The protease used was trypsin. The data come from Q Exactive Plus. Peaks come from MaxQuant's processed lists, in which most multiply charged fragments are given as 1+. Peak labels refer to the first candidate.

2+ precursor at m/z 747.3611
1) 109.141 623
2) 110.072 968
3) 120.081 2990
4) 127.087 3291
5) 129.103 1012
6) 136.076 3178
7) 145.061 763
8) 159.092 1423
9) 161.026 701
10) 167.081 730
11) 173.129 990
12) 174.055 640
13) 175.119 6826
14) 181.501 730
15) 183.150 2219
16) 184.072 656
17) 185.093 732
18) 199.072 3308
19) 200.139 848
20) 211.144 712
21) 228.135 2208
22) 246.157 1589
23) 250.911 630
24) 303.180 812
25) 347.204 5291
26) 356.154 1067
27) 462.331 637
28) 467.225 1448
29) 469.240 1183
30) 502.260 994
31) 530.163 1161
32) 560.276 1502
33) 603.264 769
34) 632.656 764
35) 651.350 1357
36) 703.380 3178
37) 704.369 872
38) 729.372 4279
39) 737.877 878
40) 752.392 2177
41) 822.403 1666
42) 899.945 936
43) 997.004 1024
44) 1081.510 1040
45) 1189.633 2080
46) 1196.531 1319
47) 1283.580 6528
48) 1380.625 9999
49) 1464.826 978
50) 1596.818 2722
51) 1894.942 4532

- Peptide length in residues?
  A total of 13 residues.

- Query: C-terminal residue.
  Arginine, written R.

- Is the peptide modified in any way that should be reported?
  Nope.

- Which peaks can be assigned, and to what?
  175.119 y1 +R | 467.225 y3 +YE | 651.350 y5 +AI | 752.392 y6 +T | 1081.510 y9 +DDV | 1196.531 y10 +D | 1283.580 y11 +S | 1380.625 y12 +P | 211.144 b2 +LP | 183.150 a2 | 136.076 imm(Y)

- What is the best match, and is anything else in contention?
  LPSDDDVTAIYER
Probability: 0.99